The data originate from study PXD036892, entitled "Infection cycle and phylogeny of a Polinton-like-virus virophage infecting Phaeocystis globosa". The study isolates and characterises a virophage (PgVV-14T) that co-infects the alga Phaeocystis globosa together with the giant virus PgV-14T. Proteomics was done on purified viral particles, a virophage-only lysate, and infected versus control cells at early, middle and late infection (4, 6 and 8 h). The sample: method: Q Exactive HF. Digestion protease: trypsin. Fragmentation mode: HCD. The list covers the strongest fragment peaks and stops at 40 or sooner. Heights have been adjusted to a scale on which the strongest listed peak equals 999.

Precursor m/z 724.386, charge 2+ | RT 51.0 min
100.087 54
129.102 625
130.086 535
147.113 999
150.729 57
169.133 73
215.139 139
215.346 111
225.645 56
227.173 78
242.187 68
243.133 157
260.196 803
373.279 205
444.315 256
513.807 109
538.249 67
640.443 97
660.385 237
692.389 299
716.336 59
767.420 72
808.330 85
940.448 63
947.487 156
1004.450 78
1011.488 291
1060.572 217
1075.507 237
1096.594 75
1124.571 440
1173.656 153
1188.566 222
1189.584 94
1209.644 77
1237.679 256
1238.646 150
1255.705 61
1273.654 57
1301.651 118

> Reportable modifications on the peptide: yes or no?
Yes, modified as follows: oxidation on M4 and oxidation on M6.

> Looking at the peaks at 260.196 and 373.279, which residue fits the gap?
A difference of 113.083 is observed; it matches leucine or isoleucine (L/I), residue mass 113.084.

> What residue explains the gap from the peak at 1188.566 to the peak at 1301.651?
The match is leucine or isoleucine (L/I): gap 113.085, residue mass 113.084.

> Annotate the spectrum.
147.113 = y1, 260.196 = y2, 129.102 = y1-H2O, 130.086 = y1-NH3, 1124.571 = b10-CH4SO, 692.389 = parent-CH4SO 2+, 1011.488 = b9-CH4SO, 444.315 = y4, 1188.566 = b10, 373.279 = y3, 243.133 = b2, 215.139 = a2, 1301.651 = b11, 640.443 = y6, 808.330 = b6, 227.173 = internal LL, 1004.450 = b8, 242.187 = y2-H2O, 538.249 = b9 2+, 940.448 = b8-CH4SO, 1273.654 = a11

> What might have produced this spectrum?
- LEDM[+15.9949]RM[+15.9949]PVALLK: 99%

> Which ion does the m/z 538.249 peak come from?
The peak at m/z 538.249 is assigned to b9 2+, which represents the first 9 residues (LEDMRMPVA), charge 2+.